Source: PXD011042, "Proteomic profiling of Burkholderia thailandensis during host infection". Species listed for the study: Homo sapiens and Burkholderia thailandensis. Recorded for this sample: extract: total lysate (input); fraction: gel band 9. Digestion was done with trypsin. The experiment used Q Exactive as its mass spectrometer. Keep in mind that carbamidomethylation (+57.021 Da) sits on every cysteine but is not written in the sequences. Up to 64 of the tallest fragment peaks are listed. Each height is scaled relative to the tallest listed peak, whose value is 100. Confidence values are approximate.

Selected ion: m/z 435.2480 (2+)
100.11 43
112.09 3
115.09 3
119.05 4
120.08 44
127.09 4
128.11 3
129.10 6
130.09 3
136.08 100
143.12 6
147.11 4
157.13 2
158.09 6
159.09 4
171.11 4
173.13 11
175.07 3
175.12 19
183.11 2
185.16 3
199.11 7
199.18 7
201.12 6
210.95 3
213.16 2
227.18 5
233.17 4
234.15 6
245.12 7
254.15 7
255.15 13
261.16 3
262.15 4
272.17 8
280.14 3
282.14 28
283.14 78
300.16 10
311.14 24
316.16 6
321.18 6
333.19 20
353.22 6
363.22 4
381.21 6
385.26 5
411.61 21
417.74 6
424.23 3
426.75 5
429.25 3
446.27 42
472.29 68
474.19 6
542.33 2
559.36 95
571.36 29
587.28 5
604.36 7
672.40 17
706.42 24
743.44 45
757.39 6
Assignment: YFLLASR
Estimated probability: 99%
Other candidates: n/a
Modified residues: none | Elemental formula: C42H64N10O10 | Calculated mass: 868.4807 Da | Precursor mass error: +0.9 ppm | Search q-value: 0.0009 | Protein match: Transposase IS200 like family protein (C7S16_3975, A0AAW9D2T7) | Protein positions: 113-119
Assigned peaks:
y1	175.12
y2	262.15
y3	333.19
y4	446.27
y5	559.36
y6	706.42
b2	311.14
b3	424.23
y1-NH3	158.09
y2-NH3	245.12
y3-NH3	316.16
y4-NH3	429.25
y5-NH3	542.33
a2	283.14
int(LL-CO)	199.18
int(LL)	227.18
int(FL-CO)	233.17
int(FL)	261.16
immonium R-NH3	112.09
immonium F	120.08
immonium Y	136.08